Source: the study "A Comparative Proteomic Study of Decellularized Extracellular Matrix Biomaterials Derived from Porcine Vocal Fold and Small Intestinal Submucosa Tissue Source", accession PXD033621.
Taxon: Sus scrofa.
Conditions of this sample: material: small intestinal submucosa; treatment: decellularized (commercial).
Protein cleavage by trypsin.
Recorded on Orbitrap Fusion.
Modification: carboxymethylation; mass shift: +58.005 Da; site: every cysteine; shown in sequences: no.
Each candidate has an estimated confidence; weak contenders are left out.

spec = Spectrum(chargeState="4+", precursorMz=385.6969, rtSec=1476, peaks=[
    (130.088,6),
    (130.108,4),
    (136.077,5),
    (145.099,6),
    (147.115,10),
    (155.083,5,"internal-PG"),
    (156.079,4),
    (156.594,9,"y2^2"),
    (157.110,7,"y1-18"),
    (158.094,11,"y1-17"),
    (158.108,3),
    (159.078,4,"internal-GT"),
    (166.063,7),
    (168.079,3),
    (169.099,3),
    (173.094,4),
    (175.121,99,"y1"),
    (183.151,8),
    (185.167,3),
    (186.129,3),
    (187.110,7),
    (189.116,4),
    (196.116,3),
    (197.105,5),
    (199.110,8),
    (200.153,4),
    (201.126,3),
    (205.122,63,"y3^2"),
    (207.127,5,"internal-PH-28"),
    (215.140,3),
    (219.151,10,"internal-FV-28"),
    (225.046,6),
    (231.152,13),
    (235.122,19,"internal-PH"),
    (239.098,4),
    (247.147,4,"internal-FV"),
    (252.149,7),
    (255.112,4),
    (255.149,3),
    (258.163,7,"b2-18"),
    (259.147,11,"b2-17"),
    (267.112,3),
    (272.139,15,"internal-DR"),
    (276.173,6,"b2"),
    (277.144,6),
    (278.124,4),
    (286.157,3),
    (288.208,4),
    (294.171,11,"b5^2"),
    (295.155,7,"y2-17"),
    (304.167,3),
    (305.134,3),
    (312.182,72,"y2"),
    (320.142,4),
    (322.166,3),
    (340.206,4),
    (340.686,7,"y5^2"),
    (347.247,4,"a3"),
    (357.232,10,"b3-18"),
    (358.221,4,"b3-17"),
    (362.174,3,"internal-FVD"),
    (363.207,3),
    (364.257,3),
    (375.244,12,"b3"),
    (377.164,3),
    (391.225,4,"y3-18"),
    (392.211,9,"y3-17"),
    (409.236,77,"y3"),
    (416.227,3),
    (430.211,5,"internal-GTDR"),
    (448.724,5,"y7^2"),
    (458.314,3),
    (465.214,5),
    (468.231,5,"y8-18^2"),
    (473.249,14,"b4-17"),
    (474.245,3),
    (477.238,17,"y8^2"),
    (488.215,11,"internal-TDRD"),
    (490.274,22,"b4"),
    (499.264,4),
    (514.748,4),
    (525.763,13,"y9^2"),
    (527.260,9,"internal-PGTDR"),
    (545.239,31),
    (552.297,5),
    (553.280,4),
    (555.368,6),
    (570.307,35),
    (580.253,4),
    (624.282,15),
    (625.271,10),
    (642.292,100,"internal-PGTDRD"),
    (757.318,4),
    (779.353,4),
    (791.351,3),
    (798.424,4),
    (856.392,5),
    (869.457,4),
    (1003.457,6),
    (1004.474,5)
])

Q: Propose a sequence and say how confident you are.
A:
* KFVDPGTDRDPHR [high, 99%]

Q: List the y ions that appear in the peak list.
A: y1, y2, y3, y5, y7, y8 and y9.